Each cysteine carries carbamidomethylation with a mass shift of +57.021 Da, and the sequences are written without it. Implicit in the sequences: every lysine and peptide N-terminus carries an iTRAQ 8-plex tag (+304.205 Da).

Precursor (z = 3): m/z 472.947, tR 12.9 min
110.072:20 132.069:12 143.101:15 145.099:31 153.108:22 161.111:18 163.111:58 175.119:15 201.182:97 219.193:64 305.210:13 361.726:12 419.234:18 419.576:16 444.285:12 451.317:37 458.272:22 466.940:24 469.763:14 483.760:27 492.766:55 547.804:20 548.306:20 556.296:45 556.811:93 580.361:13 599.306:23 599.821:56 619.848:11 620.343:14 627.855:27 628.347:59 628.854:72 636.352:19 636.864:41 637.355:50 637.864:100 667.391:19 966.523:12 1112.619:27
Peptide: RTSTSEK 90%
PTMs: only the fixed ones
Molecular formula: C45[13C]14H105N17[15N]2O20
Calculated mass: 1415.8194 Da
Matched intensity: 13%
Bond coverage: 3 of 6
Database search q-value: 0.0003
Observed mass: 1415.819 Da
Assignments: y1 at 451.317, y2 at 580.361, y3 at 667.391, b5²⁺ at 419.234, b6 at 966.523, b6²⁺ at 483.760, y6-H2O²⁺ at 469.763, precursor-H2O³⁺ at 466.940, intact tag at 305.210

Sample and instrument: Sample: Penaeus vannamei. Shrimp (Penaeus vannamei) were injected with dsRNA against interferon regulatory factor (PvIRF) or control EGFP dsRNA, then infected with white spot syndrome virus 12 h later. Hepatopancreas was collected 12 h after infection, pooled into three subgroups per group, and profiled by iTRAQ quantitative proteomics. The proteins underwent trypsin digestion. The spectra were recorded on Q Exactive HF.